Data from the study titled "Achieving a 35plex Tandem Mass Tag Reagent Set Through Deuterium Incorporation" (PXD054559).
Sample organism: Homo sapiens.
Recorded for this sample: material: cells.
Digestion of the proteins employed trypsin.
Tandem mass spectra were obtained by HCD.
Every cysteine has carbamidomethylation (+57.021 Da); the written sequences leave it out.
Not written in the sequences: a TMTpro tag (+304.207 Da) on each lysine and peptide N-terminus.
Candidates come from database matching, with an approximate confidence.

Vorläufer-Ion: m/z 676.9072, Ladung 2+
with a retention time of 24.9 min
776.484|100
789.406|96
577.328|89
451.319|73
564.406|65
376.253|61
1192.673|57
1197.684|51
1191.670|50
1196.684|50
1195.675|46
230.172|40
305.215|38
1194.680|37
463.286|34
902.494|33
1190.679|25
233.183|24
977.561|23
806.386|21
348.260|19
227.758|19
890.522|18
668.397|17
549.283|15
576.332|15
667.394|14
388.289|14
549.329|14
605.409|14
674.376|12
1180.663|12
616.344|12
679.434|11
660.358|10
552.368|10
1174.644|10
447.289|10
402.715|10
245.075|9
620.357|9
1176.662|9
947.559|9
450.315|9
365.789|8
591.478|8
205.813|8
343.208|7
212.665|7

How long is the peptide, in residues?
The peptide is 7 residues long.

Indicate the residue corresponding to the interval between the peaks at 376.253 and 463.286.
A gap of 87.033 fits serine (S), residue mass 87.032.

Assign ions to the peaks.
776.484 y4+
789.406 b5+
577.328 b3+
451.319 y1+
564.406 y2+
376.253 b1+
305.215 whole tag
463.286 b2+
902.494 b6+
977.561 y6+
348.260 a1+
890.522 y5+
668.397 precursor-NH3++
549.329 a3+
674.376 b4+
679.434 y3+

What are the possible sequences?
ASNPDLK (confidence 99%)

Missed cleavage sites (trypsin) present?
The peptide contains none.